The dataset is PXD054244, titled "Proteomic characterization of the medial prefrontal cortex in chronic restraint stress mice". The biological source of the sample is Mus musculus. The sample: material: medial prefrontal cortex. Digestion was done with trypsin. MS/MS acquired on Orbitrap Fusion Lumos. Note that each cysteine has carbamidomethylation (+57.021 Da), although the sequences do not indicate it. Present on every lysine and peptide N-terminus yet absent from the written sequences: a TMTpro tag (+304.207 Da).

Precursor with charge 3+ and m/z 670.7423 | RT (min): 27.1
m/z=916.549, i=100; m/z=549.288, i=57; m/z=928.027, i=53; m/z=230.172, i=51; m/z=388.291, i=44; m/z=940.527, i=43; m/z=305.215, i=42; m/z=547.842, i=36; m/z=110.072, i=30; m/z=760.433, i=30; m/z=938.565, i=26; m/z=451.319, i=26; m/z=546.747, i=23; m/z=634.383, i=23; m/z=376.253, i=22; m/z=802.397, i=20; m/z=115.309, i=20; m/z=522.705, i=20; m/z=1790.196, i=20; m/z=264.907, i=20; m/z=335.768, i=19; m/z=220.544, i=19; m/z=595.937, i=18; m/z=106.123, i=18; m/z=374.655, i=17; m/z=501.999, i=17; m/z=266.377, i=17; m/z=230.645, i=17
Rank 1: EDIKPPAEAK (confidence 0.90)
Chemical formula: C72[13C]21H155N15[15N]6O26 | Monoisotopic mass: 2009.1979 Da | Error: +3.6 ppm | Matched intensity: 33% | Backbone bonds with an ion: 3 of 9 | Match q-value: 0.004 | From protein: Neurofilament heavy polypeptide (Nefh, P19246) | Location: 799-808 | Measured neutral mass: 2009.205 Da | Order not shown by the fragments: E1-D2, I3-K4, P5-A9
Matched peaks:
m/z=916.549, i=100, annotation=y6; m/z=549.288, i=57, annotation=b2; m/z=928.027, i=53, annotation=n/a; m/z=230.172, i=51, annotation=n/a; m/z=388.291, i=44, annotation=n/a; m/z=940.527, i=43, annotation=n/a; m/z=305.215, i=42, annotation=whole tag; m/z=547.842, i=36, annotation=b4(2+); m/z=110.072, i=30, annotation=n/a; m/z=760.433, i=30, annotation=n/a; m/z=938.565, i=26, annotation=n/a; m/z=451.319, i=26, annotation=y1; m/z=546.747, i=23, annotation=n/a; m/z=634.383, i=23, annotation=a3; m/z=376.253, i=22, annotation=n/a; m/z=802.397, i=20, annotation=n/a; m/z=115.309, i=20, annotation=n/a; m/z=522.705, i=20, annotation=n/a; m/z=1790.196, i=20, annotation=n/a; m/z=264.907, i=20, annotation=n/a; m/z=335.768, i=19, annotation=n/a; m/z=220.544, i=19, annotation=n/a; m/z=595.937, i=18, annotation=n/a; m/z=106.123, i=18, annotation=n/a; m/z=374.655, i=17, annotation=n/a; m/z=501.999, i=17, annotation=n/a; m/z=266.377, i=17, annotation=n/a; m/z=230.645, i=17, annotation=n/a